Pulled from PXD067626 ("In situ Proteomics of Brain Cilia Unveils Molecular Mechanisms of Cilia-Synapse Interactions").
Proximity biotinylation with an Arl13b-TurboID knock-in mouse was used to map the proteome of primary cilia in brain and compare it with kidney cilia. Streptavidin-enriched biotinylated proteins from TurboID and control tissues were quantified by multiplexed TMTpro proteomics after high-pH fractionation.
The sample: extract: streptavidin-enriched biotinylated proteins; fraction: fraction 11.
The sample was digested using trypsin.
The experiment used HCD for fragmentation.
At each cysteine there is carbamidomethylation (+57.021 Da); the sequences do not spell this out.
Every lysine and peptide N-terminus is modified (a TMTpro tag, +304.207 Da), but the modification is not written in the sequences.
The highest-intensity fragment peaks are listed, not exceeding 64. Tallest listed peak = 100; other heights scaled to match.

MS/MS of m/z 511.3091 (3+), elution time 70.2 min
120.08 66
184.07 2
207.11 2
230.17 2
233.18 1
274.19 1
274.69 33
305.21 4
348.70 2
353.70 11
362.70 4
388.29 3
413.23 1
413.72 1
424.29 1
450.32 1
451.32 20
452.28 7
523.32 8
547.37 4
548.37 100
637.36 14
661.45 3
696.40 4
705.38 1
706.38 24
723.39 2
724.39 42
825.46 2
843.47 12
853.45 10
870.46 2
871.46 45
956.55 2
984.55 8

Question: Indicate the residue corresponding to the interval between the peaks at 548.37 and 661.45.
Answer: For a gap of 113.08, the match is leucine or isoleucine (L/I), with residue mass 113.08.

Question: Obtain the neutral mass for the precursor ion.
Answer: In daltons, 1530.905, from (m/z − 1.00728) × 3.

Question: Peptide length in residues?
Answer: It has 8 residues.

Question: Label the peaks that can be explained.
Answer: 451.32 -> y(1) +K; 548.37 -> y(2) +P; 274.69 -> y(2) 2+; 661.45 -> y(3) +I; 452.28 -> b(1) +F; 523.32 -> b(2) +A; 637.36 -> b(3) +N; 724.39 -> b(4) +S; 871.46 -> b(5) +F; 984.55 -> b(6) +I; 706.38 -> b(4)-H2O; 853.45 -> b(5)-H2O; 424.29 -> a(1); 696.40 -> a(4); 843.47 -> a(5); 956.55 -> a(6); 120.08 -> Imm-F; 305.21 -> cleaved tag

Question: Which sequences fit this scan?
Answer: FANSFIPK
Confidence: 99%

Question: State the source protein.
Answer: Vacuolar protein sorting-associated protein 53 homolog (Vps53, Q8CCB4), residues 670 to 677.

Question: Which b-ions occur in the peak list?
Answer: b1, b2, b3, b4, b5 and b6.

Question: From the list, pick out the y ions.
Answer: y1, y2 and y3.